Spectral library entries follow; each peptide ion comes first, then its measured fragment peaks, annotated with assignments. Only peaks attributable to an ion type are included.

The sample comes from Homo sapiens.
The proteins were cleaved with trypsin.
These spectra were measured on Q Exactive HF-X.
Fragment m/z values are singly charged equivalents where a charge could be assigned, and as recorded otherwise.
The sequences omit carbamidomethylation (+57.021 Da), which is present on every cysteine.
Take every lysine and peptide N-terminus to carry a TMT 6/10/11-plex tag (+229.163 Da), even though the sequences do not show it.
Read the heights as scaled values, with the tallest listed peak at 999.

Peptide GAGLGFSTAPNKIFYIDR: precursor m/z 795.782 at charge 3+
112.087 84 immonium R-NH3
120.081 451 immonium F
136.076 113 immonium Y
158.093 87 y1-NH3
175.119 999 y1
230.171 962 tag ion
273.119 107 y2-NH3
287.196 164 b1
330.235 105 a2
358.230 109 b2
415.251 179 b3
500.341 117 a4
528.335 174 b4
569.363 86 int PNK
585.357 402 b5
704.432 90 a6
713.363 85 y5
732.425 232 b6
801.448 85 b7-H2O
819.459 119 b7
826.449 76 y6
902.496 81 b8-H2O
920.507 104 b8
991.545 125 b9
1394.804 416 y9
1559.901 89 b12
Confidence in the match: 99%

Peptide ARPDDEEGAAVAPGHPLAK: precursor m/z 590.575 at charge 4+
102.055 17 immonium E
110.072 814 immonium H
155.082 51 int PG
169.098 30 int AP
183.150 133 int PL-CO
211.145 48 int PL
226.119 36 int APG
230.171 188 tag ion
292.141 48 int PGH
376.277 188 y1
447.314 379 y2
560.399 209 y3
657.452 599 y4
669.390 119 b4
767.392 19 b5-NH3
784.417 160 b5
913.459 33 b6
948.586 42 y7
1042.504 55 b7
1099.525 121 b8
1142.568 124 a9
1170.563 466 b9
1213.605 149 a10
1223.589 21 b10-H2O
1241.600 999 b10
1312.673 112 a11
1340.668 384 b11
1383.709 39 a12
1411.706 264 b12
1565.780 47 b14
Confidence in the match: 99%

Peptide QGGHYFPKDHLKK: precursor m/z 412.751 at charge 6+
110.072 999 immonium H
120.081 149 immonium F
136.076 454 immonium Y
230.171 650 tag ion
358.230 109 b1
376.277 334 y1
415.251 156 b2
444.278 82 a3
472.272 372 b3
570.346 247 int PKD
581.337 565 a4
609.332 659 b4
717.415 95 int FPKD
733.535 561 y2
744.401 107 a5
772.396 246 b5
846.619 479 y3
891.469 44 a6
919.464 73 b6
983.679 185 y4
1488.802 102 b9
1553.017 301 y7
1700.085 83 y8
Confidence in the match: 99%

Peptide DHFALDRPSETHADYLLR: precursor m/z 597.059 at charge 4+
110.072 999 immonium H
120.081 273 immonium F
136.076 162 immonium Y
175.119 334 y1
230.171 454 tag ion
271.177 81 y2-NH3
288.204 65 y2
345.198 176 b1
482.255 291 b2
564.353 181 y4
629.327 115 b3
679.380 189 y5
750.421 228 y6
887.478 69 y7
1084.576 67 b7
1369.710 187 a10
1397.707 249 b10
1470.760 267 a11
1480.743 229 b11-H2O
1498.756 96 b11
1821.879 107 b14
Confidence in the match: 99%

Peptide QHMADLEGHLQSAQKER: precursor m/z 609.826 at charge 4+
102.055 94 immonium E
104.053 304 immonium M
110.072 634 immonium H
167.093 89 int GH-CO
175.120 383 y1
195.088 146 int GH
230.171 706 tag ion
248.148 180 b2(2+)
358.230 316 b1
467.294 117 a2
495.289 726 b2
626.329 263 b3
697.367 163 b4
812.394 999 b5
947.550 94 y6
1058.581 108 y7-NH3
1075.610 310 y7
1111.544 97 b8
1188.694 526 y8
1325.753 177 y9
1382.774 403 y10
1511.818 194 y11
1624.901 109 y12
1810.967 107 y14
Confidence in the match: 99%

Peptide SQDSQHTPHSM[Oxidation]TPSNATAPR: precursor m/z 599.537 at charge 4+
101.071 169 immonium Q
110.072 999 immonium H
175.120 421 y1
207.125 189 int PH-CO
230.171 289 tag ion
235.120 311 int PH
255.146 361 y2-NH3
272.173 111 y2
343.210 180 y3
444.258 392 y4
515.296 276 y5
560.290 724 b3
629.341 107 y6
775.380 118 b5
813.421 392 y8
912.441 163 b6
Confidence in the match: 99%